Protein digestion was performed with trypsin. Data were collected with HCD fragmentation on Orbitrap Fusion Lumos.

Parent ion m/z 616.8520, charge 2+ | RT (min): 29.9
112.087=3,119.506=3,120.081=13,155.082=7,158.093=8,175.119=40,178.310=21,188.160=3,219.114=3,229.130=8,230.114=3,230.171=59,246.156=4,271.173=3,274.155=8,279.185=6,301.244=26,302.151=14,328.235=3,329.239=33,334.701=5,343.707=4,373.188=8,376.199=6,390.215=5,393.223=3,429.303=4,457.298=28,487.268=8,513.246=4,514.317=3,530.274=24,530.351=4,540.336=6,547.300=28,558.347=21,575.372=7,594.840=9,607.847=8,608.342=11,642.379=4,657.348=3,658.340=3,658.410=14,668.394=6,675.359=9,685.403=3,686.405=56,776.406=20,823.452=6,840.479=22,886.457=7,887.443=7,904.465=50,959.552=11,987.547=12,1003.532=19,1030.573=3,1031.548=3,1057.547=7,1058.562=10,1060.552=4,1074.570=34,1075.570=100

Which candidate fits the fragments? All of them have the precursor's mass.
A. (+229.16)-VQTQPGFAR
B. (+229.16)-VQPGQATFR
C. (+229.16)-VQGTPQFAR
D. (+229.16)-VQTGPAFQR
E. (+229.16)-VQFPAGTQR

Result: A, (+229.16)-VQTQPGFAR.

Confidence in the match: high
Peak labels: y1 175.119, y2 246.156, y3 393.223, y5 547.300, y5^2 274.155, y6 675.359, y7 776.406, y8 904.465, b1 329.239, b2 457.298, b3 558.347, b4 686.405, b6 840.479, b7 987.547, y1-NH3 158.093, y2-NH3 229.130, y3-NH3 376.199, y5-NH3 530.274, y8-H2O 886.457, y8-NH3 887.443, b3-H2O 540.336, b4-H2O 668.394, b6-NH3 823.452, a1 301.244, a2 429.303, a3 530.351, a4 658.410, a7 959.552, parent-H2O^2 607.847, parent-NH3^2 608.342, PG internal 155.082, FA internal 219.114, QT internal 230.114, PGF internal 302.151, PGFA internal 373.188, imm R-NH3 112.087, imm F 120.081, intact tag 230.171